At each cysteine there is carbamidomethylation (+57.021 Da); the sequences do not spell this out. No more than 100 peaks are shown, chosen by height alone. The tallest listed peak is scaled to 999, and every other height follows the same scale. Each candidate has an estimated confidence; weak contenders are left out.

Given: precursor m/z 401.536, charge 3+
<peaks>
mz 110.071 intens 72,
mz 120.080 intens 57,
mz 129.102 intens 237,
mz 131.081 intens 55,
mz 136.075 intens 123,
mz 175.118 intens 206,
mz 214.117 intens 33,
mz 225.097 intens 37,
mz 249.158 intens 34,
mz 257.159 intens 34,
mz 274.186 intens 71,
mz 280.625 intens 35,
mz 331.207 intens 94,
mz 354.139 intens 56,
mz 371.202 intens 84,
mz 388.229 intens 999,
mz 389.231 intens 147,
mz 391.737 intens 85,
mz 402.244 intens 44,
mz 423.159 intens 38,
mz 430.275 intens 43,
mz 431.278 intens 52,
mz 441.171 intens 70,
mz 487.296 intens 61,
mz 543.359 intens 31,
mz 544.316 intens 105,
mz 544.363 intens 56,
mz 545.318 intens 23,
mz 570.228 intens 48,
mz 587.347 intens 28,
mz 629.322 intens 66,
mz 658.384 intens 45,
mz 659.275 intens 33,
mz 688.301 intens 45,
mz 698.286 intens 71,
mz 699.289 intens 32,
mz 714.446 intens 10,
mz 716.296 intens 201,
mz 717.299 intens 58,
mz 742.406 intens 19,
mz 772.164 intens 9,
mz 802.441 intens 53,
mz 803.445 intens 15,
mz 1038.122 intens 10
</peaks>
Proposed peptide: SEHSFAGVGGVR - high, 99%
Elemental formula: C51H79N17O17
Intensity explained: 72%
Backbone bonds with an ion: 8 of 11
Source protein: Monoacylglycerol lipase (MSMEG_0220, A0QNZ7)
Taxon: Mycolicibacterium smegmatis
Observed mass: 1201.586 Da
Order taken from the database: S1-H3, F5-A6
Assignments:
ion	m/z
imm. H	110.071
imm. F	120.080
y1	175.118
int GVG	214.117
int HS	225.097
y2-NH3	257.159
y2	274.186
y3	331.207
b3	354.139
y4-NH3	371.202
y4	388.229
y4 13C	389.231
b4-H2O	423.159
b4	441.171
y5	487.296
y6	544.316
y6 13C	545.318
b5-H2O	570.228
b6	659.275
a7	688.301
b7-H2O	698.286
b7-H2O 13C	699.289
b7	716.296
b7 13C	717.299

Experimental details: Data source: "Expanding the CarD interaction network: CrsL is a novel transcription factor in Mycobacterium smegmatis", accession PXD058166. Taxon: Mycolicibacterium smegmatis. FLAG pull-downs were used to find interaction partners of the essential transcription factor CarD and of ApeB in Mycobacterium smegmatis. Eluates from CarD-FLAG, ApeB-FLAG and untagged wild-type strains were analysed at exponential and stationary growth phase, one run each. Proteins were subjected to digestion with trypsin. Which instrument and fragmentation? Orbitrap Fusion Lumos and HCD.